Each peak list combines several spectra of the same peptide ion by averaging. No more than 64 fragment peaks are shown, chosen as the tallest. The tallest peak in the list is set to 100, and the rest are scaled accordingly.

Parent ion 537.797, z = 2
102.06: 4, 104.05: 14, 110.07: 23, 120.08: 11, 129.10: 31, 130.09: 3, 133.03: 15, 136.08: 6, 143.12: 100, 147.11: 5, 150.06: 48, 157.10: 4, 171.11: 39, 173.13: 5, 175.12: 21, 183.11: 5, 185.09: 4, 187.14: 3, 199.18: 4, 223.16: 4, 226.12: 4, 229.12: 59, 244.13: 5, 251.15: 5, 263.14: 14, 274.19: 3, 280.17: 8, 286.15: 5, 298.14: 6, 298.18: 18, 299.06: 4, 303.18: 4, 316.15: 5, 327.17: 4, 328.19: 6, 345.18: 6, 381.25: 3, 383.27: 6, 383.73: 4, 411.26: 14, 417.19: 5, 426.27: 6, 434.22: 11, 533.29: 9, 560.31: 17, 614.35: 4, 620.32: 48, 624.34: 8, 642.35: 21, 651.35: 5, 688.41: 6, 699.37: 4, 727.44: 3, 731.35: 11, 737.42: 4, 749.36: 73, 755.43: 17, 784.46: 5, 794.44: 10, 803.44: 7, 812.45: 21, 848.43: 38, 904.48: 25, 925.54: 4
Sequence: AVTDKPSLLM, 99%
Explained intensity: 42% | Bond coverage: 7 of 9
Matched peaks:
m/z 150.06: y1
m/z 263.14: y2
m/z 560.31: y5
m/z 688.41: y6
m/z 803.44: y7
m/z 904.48: y8
m/z 171.11: b2
m/z 699.37: b7
m/z 812.45: b8
m/z 925.54: b9
m/z 794.44: b8-H2O
m/z 143.12: a2
m/z 784.46: a8
m/z 280.17: int(PSL-H2O)
m/z 298.14: int(VTD-H2O)
m/z 298.18: int(PSL)
m/z 316.15: int(VTD)
m/z 327.17: int(TDK-H2O)
m/z 345.18: int(TDK)
m/z 411.26: int(PSLL)
m/z 426.27: int(KPSL)
m/z 104.05: immonium M

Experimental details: Origin (species): Escherichia coli. Method used for fragmentation: HCD.